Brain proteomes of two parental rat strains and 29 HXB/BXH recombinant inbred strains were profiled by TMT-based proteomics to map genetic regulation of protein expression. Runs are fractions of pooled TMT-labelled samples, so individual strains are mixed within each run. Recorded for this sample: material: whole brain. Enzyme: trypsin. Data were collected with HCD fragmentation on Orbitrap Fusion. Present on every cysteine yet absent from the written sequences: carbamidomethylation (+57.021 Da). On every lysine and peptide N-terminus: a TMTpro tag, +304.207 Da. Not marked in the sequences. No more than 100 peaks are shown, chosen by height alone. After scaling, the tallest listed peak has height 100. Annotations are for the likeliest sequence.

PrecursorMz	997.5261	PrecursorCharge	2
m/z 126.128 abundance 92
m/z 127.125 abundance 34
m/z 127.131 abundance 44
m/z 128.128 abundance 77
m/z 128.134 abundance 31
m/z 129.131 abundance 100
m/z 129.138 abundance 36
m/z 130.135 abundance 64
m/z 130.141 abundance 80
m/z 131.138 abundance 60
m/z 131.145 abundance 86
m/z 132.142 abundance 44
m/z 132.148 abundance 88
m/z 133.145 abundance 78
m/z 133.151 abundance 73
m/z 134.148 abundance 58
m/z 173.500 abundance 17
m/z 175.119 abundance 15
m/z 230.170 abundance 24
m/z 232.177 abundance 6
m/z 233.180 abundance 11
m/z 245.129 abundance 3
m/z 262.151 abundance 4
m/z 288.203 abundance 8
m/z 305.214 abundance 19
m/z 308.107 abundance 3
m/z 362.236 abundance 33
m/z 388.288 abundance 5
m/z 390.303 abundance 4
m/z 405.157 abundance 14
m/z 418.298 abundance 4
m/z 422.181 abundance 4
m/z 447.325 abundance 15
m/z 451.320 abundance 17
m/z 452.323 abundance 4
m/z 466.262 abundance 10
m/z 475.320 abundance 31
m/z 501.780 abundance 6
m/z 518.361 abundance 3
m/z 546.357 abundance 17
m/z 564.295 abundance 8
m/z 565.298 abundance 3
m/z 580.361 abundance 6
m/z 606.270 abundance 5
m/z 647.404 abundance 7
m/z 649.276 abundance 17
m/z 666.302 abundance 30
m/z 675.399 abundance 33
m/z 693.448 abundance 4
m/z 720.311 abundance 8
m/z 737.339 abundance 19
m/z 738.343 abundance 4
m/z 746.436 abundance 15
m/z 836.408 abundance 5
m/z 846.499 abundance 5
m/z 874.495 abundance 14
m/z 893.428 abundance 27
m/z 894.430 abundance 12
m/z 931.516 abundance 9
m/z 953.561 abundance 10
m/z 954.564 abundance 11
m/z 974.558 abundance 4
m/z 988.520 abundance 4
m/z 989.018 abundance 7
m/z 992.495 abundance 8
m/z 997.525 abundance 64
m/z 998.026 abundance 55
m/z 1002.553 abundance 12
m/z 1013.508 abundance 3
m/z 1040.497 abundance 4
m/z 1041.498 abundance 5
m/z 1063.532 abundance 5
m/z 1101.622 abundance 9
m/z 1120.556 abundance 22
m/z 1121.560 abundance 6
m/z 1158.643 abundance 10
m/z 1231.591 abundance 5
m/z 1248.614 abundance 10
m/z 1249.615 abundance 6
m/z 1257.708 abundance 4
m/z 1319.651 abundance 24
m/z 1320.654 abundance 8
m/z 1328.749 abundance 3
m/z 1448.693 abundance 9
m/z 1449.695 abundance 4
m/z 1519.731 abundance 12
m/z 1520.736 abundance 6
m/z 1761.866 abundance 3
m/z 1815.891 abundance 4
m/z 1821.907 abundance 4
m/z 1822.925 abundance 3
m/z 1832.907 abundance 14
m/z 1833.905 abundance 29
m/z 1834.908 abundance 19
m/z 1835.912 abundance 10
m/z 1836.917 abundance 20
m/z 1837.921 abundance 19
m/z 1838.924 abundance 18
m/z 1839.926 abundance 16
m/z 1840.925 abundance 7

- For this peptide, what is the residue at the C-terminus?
  R, that is, arginine.

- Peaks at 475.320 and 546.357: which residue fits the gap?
  The two peaks differ by 71.037; this matches alanine (A), residue mass 71.037.

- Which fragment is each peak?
  126.128: tag reporter | 127.125: tag reporter | 127.131: tag reporter | 128.128: tag reporter | 128.134: tag reporter | 129.131: tag reporter | 129.138: tag reporter | 130.135: tag reporter | 130.141: tag reporter | 131.138: tag reporter | 131.145: tag reporter | 132.142: tag reporter | 132.148: tag reporter | 133.145: tag reporter | 133.151: tag reporter | 134.148: tag reporter | 175.119: y1 | 245.129: int(PF) | 262.151: y2 | 305.214: intact tag | 308.107: int(FC) | 362.236: b1 | 405.157: y3-NH3 | 422.181: y3 | 447.325: a2 | 475.320: b2 | 518.361: a3 | 546.357: b3 | 647.404: a4 | 649.276: y5-NH3 | 666.302: y5 | 675.399: b4 | 720.311: y6-NH3 | 737.339: y6 | 738.343: y6 13C | 746.436: b5 | 836.408: y7 | 846.499: a6 | 874.495: b6 | 893.428: y8 | 894.430: y8 13C | 931.516: b7 | 974.558: a8 | 988.520: precursor-H2O 2+ | 989.018: precursor-NH3 2+ | 992.495: y9 | 997.525: precursor 2+ | 998.026: precursor 2+ 13C | 1002.553: b8 | 1063.532: y10 | 1101.622: b9 | 1120.556: y11 | 1121.560: y11 13C | 1158.643: b10 | 1231.591: y12-NH3 | 1248.614: y12 | 1249.615: y12 13C | 1257.708: b11 | 1319.651: y13 | 1320.654: y13 13C | 1328.749: b12 | 1448.693: y14 | 1449.695: y14 13C | 1519.731: y15 | 1520.736: y15 13C

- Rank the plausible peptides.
  GLAEAQGAVGVAPFCSR (near certain, 99%)

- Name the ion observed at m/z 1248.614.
  What appears at m/z 1248.614 is y12, namely the last 12 residues (QGAVGVAPFCSR), charge 1+.

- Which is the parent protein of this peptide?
  Neurexin-2 (Nrxn2, Q63374), residues 672 to 688 (shared; other genes: 1).

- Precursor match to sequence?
  Compared with the calculated m/z (997.5261), the error amounts to 0.0 ppm.